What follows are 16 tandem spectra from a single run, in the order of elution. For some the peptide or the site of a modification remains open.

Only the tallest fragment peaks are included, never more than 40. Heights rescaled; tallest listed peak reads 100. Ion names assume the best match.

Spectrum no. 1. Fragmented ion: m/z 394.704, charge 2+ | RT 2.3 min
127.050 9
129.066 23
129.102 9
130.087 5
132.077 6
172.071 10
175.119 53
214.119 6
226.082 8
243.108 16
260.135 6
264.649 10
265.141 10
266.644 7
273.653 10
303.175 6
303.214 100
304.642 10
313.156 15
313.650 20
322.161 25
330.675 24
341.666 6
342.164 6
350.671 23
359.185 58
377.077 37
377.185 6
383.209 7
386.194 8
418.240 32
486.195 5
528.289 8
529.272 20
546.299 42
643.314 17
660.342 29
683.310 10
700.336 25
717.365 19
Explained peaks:
175.12 → y1+
303.21 → y2+
418.24 → y3+
546.30 → y4+
273.65 → y4++
660.34 → y5+
330.68 → y5++
717.37 → y6+
359.19 → y6++
129.07 → b2+
243.11 → b3+
486.20 → b5+
528.29 → y4-H2O+
529.27 → y4-NH3+
264.65 → y4-H2O++
265.14 → y4-NH3++
643.31 → y5-NH3+
322.16 → y5-NH3++
700.34 → y6-NH3+
350.67 → y6-NH3++
226.08 → b3-NH3+
386.19 → prec-NH3++
172.07 → int. GN
Best candidate: AGNQDKR
Certainty: secure, 99%
Competing matches: none
PTMs: none
Backbone bonds with an ion: 6 of 6
From protein: Alpha-2-macroglobulin (A2M, P01023)

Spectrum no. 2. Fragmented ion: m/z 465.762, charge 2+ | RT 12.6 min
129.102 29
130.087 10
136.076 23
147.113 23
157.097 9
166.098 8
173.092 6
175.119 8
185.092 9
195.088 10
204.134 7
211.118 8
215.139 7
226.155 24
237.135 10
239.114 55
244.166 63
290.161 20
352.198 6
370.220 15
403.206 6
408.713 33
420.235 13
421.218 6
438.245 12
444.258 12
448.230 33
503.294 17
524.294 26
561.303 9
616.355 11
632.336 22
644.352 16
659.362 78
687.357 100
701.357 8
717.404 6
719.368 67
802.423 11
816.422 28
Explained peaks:
147.11 → y1+
244.17 → y2+
561.30 → y5+
717.40 → y6+
370.22 → b3+
524.29 → b5+
687.36 → b6+
129.10 → y1-H2O+
130.09 → y1-NH3+
226.16 → y2-H2O+
659.36 → a6+
136.08 → imm Y
Best candidate: (carb)-AVRPGYPK
Certainty: probable, 85%
Competing matches: none
PTMs: carbamylation on the N-terminus
Backbone bonds with an ion: 5 of 7
From protein: Vitronectin (VTN, P04004)

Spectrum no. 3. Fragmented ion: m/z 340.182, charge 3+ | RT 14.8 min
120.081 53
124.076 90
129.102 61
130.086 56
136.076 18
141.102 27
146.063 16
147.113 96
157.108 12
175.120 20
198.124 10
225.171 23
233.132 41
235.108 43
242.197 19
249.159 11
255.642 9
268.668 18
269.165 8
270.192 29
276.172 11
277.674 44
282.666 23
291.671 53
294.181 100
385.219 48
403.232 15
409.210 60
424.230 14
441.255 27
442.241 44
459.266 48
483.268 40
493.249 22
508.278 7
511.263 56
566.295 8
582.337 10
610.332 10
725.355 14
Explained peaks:
147.11 → y1+
294.18 → y2+
409.21 → y3+
508.28 → y4+
270.19 → b2+
385.22 → b3+
442.24 → b4+
511.26 → b5+
610.33 → b6+
725.36 → b7+
129.10 → y1-H2O+
130.09 → y1-NH3+
276.17 → y2-H2O+
424.23 → b4-H2O+
493.25 → b5-H2O+
242.20 → a2+
483.27 → a5+
582.34 → a6+
120.08 → imm F
Best candidate: RLDGS(-h2o)VDFK
Certainty: favoured, 80%
Competing matches: RLD(-h2o)GSVDFK (outside chance, 5%)
Too few site-determining ions to place the modification firmly.
From protein: Fibrinogen gamma chain (FGG, P02679)

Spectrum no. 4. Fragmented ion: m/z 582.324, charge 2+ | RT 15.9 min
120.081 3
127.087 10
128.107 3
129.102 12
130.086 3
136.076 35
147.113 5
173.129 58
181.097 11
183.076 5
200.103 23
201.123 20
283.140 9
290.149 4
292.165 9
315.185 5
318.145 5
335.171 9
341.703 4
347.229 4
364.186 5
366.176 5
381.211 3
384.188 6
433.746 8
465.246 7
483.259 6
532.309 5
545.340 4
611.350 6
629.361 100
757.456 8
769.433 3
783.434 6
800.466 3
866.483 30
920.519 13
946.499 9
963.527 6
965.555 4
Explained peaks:
147.11 → y1+
347.23 → y3+
532.31 → y5+
629.36 → y6+
315.19 → y6++
800.47 → y7+
963.53 → y8+
201.12 → b2+
364.19 → b3+
129.10 → y1-H2O+
130.09 → y1-NH3+
611.35 → y6-H2O+
783.43 → y7-NH3+
946.50 → y8-NH3+
173.13 → a2+
283.14 → int. PGQ
335.17 → int. YK(carb)
384.19 → int. PGQT
483.26 → int. PGQTV
136.08 → imm Y
Best candidate: SIYK(carb)PGQTVK
Certainty: probable, 90%
Competing matches: none
PTMs: carbamylation on K4
Backbone bonds with an ion: 6 of 9
From protein: Alpha-2-macroglobulin (A2M, P01023)

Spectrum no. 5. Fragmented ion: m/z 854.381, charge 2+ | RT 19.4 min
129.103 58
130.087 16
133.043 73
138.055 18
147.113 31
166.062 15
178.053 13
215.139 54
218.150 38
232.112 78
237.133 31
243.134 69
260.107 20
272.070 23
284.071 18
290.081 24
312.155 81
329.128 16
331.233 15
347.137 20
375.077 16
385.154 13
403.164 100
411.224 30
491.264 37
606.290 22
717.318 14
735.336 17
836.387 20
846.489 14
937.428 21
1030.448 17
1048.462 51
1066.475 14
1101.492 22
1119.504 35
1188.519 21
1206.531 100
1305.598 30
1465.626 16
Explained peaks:
147.11 → y1+
218.15 → y2+
331.23 → y3+
491.26 → y4+
606.29 → y5+
735.34 → y6+
836.39 → y7+
937.43 → y8+
1048.46 → y9+
1119.50 → y10+
1206.53 → y11+
1305.60 → y12+
1465.63 → y13+
243.13 → b2+
403.16 → b3+
129.10 → y1-H2O+
130.09 → y1-NH3+
717.32 → y6-H2O+
1030.45 → y9-H2O+
1101.49 → y10-H2O+
1188.52 → y11-H2O+
385.15 → b3-H2O+
215.14 → a2+
232.11 → int. C(cam)V-CO
260.11 → int. C(cam)V
272.07 → int. EC(cam)-H2O
290.08 → int. EC(cam)
329.13 → int. C(cam)VS-H2O
347.14 → int. C(cam)VS
133.04 → imm C(cam)
Best candidate: IEC(cam)VSAE(-h2o)TTEDC(cam)IAK
Certainty: probable, 85%
Competing matches: none
PTMs: carbamidomethylation on C3, dehydration on E7 and carbamidomethylation on C12
Backbone bonds with an ion: 13 of 14
From protein: Serotransferrin (TF, P02787)

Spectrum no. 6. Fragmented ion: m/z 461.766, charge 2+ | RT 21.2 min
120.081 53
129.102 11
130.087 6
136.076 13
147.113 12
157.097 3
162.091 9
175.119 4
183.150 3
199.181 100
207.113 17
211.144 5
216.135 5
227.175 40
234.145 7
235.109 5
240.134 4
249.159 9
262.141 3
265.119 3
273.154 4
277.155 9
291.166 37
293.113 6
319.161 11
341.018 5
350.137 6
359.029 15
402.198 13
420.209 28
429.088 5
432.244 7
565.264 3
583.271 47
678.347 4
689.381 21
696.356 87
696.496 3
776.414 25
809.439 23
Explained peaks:
147.11 → y1+
234.15 → y2+
291.17 → y5++
696.36 → y6+
809.44 → y7+
227.18 → b2+
689.38 → b6+
776.41 → b7+
129.10 → y1-H2O+
130.09 → y1-NH3+
216.14 → y2-H2O+
678.35 → y6-H2O+
199.18 → a2+
249.16 → int. IY-CO
277.16 → int. IY
136.08 → imm Y
Best candidate: LLS(fo)AIYSK
Certainty: favoured, 80%
Competing matches: none

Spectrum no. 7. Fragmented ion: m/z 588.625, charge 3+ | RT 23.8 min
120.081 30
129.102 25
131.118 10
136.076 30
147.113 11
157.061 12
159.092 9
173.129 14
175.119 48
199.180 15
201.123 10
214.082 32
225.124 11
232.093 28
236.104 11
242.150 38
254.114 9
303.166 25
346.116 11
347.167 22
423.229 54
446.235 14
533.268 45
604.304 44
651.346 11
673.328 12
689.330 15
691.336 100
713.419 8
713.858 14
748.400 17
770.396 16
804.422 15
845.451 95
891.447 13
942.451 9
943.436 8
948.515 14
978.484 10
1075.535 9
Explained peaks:
175.12 → y1+
347.17 → y3+
446.24 → y4+
533.27 → y5+
604.30 → y6+
691.34 → y7+
804.42 → y8+
891.45 → y9+
978.48 → y10+
1075.54 → y11+
242.15 → b2+
689.33 → b6+
673.33 → y7-H2O+
225.12 → b2-NH3+
173.13 → int. SL-CO
201.12 → int. SL
Best candidate: IQMTQSPSSLSASVGDR
Certainty: secure, 99%
Competing matches: none
PTMs: none
Backbone bonds with an ion: 11 of 16

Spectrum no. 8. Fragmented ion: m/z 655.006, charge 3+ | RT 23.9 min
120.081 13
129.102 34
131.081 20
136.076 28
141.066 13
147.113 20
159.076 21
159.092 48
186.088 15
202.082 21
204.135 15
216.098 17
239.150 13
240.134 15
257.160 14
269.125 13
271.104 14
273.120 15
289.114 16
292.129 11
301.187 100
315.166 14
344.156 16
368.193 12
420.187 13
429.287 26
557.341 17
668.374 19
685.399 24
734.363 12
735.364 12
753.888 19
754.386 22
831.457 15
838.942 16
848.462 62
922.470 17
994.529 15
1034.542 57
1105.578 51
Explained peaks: none made
Best candidate: no reliable match

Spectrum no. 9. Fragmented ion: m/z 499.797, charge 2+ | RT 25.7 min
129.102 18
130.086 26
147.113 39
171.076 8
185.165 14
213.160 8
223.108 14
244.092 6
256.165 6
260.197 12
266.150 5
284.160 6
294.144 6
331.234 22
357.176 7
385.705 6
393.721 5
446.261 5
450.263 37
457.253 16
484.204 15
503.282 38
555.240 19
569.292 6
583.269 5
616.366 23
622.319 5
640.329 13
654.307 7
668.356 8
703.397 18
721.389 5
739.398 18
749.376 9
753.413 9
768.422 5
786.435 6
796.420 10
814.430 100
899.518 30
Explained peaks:
147.11 → y1+
260.20 → y2+
331.23 → y3+
446.26 → y4+
503.28 → y5+
616.37 → y6+
703.40 → y7+
786.44 → y8+
393.72 → y8++
899.52 → y9+
450.26 → y9++
213.16 → b2+
668.36 → b7+
739.40 → b8+
129.10 → y1-H2O+
130.09 → y1-NH3+
768.42 → y8-H2O+
721.39 → b8-H2O+
185.17 → a2+
171.08 → int. T(-h2o)S
244.09 → int. GDA
266.15 → int. LT(-h2o)S-H2O
284.16 → int. LT(-h2o)S
357.18 → int. LGDA
Best candidate: VLT(-h2o)SLGDAIK
Certainty: probable, 90%
Competing matches: none
PTMs: dehydration on T3
Backbone bonds with an ion: 9 of 9
From protein: Hemoglobin subunit gamma-2 (HBG2, P69892)

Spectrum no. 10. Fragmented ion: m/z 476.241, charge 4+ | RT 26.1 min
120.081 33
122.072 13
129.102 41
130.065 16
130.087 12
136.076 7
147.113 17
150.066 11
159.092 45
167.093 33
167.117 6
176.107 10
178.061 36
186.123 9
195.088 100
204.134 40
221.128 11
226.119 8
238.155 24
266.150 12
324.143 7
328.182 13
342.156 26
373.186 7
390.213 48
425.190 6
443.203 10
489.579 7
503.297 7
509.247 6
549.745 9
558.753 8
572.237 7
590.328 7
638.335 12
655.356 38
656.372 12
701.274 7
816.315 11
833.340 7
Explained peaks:
147.11 → y1+
204.13 → y2+
390.21 → y3+
503.30 → y4+
590.33 → y5+
195.09 → b2+
342.16 → b3+
443.20 → b4+
816.32 → b7+
558.75 → b10++
129.10 → y1-H2O+
130.09 → y1-NH3+
186.12 → y2-H2O+
373.19 → y3-NH3+
655.36 → y6-H2O+
328.18 → y6-H2O++
324.14 → b3-H2O+
425.19 → b4-H2O+
549.75 → b10-H2O++
167.09 → a2+
120.08 → imm F
159.09 → imm W
Best candidate: GHFTEEDKATIT(-h2o)SLWGK
Certainty: uncertain, 60%
Competing matches: GHFTEEDKAT(-h2o)ITSLWGK (outside chance, 20%)
Too few site-determining ions to place the modification firmly.

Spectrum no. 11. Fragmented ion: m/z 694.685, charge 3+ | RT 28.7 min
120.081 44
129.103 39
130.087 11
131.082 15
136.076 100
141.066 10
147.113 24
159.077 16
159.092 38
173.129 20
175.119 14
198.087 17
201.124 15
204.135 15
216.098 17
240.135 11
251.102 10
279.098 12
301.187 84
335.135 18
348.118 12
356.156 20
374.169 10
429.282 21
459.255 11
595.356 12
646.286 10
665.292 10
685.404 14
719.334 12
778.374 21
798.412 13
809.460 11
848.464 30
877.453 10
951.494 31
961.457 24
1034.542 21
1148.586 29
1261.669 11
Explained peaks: none made
Best candidate: none found

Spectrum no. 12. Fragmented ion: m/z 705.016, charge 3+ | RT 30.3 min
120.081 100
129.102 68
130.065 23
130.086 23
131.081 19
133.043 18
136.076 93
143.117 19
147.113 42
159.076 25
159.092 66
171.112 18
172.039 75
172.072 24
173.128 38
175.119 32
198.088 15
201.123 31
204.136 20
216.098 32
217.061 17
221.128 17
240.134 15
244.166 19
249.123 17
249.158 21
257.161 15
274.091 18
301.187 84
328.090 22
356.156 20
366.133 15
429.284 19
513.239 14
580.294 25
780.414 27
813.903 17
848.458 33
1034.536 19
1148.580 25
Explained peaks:
147.11 → y1+
204.14 → y2+
301.19 → y3+
429.28 → y4+
848.46 → y7+
1034.54 → y8+
1148.58 → y9+
813.90 → y13++
159.08 → b2+
129.10 → y1-H2O+
130.09 → y1-NH3+
356.16 → b4-H2O+
131.08 → a2+
173.13 → int. SI-CO
198.09 → int. SQ-H2O
201.12 → int. SI
216.10 → int. SQ
257.16 → int. QK
366.13 → int. S(fo)SY
136.08 → imm Y
159.09 → imm W
Best candidate: ASQSIS(fo)SYLNWYQQKPGK
Certainty: uncertain, 45%
Competing matches: ASQSISS(fo)YLNWYQQKPGK (uncertain, 45%)
Too few site-determining ions to place the modification firmly.
From protein: Immunoglobulin kappa variable 1-39 (IGKV1-39, P01597)

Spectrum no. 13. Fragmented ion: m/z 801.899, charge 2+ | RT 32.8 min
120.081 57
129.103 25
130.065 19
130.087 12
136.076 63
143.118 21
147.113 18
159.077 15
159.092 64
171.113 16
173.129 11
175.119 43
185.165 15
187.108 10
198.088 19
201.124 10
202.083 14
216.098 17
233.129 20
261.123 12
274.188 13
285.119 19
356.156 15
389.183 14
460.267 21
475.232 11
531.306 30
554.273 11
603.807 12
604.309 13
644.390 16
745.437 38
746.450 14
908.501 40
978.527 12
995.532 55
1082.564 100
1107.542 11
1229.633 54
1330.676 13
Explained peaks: none made
Best candidate: no peptide assigned

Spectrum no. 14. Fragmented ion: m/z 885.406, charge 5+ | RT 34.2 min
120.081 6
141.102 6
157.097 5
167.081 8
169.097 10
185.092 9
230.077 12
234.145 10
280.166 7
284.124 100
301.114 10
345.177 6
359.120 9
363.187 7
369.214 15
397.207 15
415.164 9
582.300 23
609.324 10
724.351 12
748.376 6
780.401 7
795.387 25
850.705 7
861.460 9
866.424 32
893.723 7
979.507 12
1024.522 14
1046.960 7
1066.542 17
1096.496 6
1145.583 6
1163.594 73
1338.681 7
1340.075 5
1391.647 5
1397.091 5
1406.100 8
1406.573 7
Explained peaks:
234.15 → y2+
363.19 → y3+
609.32 → y5+
724.35 → y6+
795.39 → y7+
866.42 → y8+
979.51 → y9+
1066.54 → y10+
1163.59 → y11+
582.30 → y11++
780.40 → y15++
345.18 → y3-H2O+
1145.58 → y11-H2O+
141.10 → int. PA-CO
157.10 → int. PS-CO
167.08 → int. PS-H2O
169.10 → int. PA
185.09 → int. PS
230.08 → int. ND
284.12 → int. PAD
359.12 → int. END
369.21 → int. PSLA
397.21 → int. PADL
415.16 → int. MPAD
120.08 → imm F
Best candidate: EC(cam)C(cam)EK(hex)PLLEKSHC(cam)IAEVENDEMPADLPSLAADFVESK
Certainty: outside chance, 20%
Competing matches: EC(cam)C(cam)EKPLLEK(hex)SHC(cam)IAEVENDEMPADLPSLAADFVESK (outside chance, 15%)
Too few site-determining ions to place the modification firmly.

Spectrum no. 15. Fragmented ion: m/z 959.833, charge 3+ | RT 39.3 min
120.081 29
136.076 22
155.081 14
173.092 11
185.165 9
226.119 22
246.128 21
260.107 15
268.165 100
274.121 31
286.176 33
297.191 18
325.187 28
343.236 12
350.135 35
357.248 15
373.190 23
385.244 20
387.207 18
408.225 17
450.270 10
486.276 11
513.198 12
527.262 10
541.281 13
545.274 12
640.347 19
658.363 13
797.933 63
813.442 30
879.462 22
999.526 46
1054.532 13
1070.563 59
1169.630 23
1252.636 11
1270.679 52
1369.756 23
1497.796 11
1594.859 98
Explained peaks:
343.24 → y3+
813.44 → y8+
999.53 → y9+
1070.56 → y10+
1169.63 → y11+
1270.68 → y12+
1369.76 → y13+
1497.80 → y15+
1594.86 → y16+
797.93 → y16++
879.46 → y17++
173.09 → b2+
286.18 → b3+
385.24 → b4+
545.27 → b5+
658.36 → b6+
155.08 → b2-H2O+
268.17 → b3-H2O+
527.26 → b5-H2O+
640.35 → b6-H2O+
357.25 → a4+
226.12 → int. PGA
246.13 → int. C(cam)L-CO
260.11 → int. VC(cam)
274.12 → int. C(cam)L
325.19 → int. PGAV
350.14 → int. SDF
373.19 → int. LVC(cam)
387.21 → int. C(cam)LI
486.28 → int. LVC(cam)L
513.20 → int. SDFY
120.08 → imm F
136.08 → imm Y
Best candidate: ATLVC(cam)LISDFYPGAVTVAWKAD(-h2o)SSPVK
Certainty: uncertain, 50%
Competing matches: ATLVC(cam)LISDFYPGAVTVAWKADS(-h2o)SPVK (outside chance, 20%); ATLVC(cam)LISDFYPGAVTVAWKADSS(-h2o)PVK (outside chance, 20%)
Too few site-determining ions to place the modification firmly.

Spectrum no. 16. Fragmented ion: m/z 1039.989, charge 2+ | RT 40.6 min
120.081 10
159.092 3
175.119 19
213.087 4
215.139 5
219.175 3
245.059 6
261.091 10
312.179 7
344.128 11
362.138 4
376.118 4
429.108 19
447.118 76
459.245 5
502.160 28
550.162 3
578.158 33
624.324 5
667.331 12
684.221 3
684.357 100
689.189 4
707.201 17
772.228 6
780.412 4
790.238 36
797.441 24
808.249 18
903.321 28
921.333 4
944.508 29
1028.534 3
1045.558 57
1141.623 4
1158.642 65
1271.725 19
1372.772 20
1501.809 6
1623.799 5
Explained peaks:
175.12 → y1+
312.18 → y2+
459.25 → y3+
684.36 → y5+
797.44 → y6+
944.51 → y7+
1045.56 → y8+
1158.64 → y9+
1271.73 → y10+
1372.77 → y11+
1501.81 → y12+
245.06 → b2+
447.12 → b4+
578.16 → b5+
707.20 → b6+
808.25 → b7+
921.33 → b8+
667.33 → y5-NH3+
780.41 → y6-NH3+
1028.53 → y8-NH3+
1141.62 → y9-NH3+
429.11 → b4-H2O+
689.19 → b6-H2O+
790.24 → b7-H2O+
903.32 → b8-H2O+
550.16 → a5+
215.14 → int. TI
261.09 → int. ME
344.13 → int. MET-H2O
362.14 → int. MET
376.12 → int. DME
120.08 → imm F
Best candidate: C(pyrocam)TSDMETILTFIPQFHR
Certainty: favoured, 75%
Competing matches: none

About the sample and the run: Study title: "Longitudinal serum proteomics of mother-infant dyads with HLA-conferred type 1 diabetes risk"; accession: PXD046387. The sample under study is from Homo sapiens. Experimental condition: material: cord blood serum; clinical group: HLA-conferred type 1 diabetes risk; time: birth. For digestion, trypsin was used. Instrument = Q Exactive HF; fragmentation = HCD.